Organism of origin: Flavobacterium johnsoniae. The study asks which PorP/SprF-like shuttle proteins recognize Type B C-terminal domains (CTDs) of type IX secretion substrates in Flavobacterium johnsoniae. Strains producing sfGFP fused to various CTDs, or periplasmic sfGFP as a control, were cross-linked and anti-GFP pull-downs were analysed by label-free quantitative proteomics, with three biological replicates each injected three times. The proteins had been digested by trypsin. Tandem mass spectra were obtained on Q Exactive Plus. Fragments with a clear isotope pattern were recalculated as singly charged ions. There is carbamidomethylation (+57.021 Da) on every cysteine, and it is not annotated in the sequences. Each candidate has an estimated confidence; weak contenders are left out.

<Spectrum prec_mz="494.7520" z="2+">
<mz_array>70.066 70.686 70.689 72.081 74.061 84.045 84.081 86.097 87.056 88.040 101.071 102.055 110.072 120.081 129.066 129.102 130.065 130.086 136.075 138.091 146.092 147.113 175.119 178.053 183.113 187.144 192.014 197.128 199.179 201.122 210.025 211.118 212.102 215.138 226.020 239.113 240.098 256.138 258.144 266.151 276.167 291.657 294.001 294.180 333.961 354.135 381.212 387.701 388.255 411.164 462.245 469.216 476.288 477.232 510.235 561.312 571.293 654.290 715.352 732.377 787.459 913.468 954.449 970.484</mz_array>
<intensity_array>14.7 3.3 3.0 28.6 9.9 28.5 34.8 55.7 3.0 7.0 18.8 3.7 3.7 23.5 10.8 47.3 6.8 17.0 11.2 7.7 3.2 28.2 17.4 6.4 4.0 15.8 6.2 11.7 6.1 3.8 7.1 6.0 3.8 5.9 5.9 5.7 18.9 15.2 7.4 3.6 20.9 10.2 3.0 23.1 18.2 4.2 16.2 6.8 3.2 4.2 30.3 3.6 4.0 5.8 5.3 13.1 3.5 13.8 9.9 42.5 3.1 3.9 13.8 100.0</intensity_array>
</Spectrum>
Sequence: QQGNVWTR
Confidence: almost certain
Calculated monoisotopic mass: 987.4886 Da
Matched intensity: 29%
Cleavages seen: 5 of 7
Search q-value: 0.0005
Neutral mass: 987.489 Da
Fragment ions: V immonium 72.081; T immonium 74.061; Q-NH3 immonium 84.045; N immonium 87.056; a1 101.071; y1 175.119; b2-H2O 239.113; b2-NH3 240.098; y2 276.167; b4-NH3 411.164; y3 462.245; b5-NH3 510.235; y4 561.312; y6-NH3 715.352; y6 732.377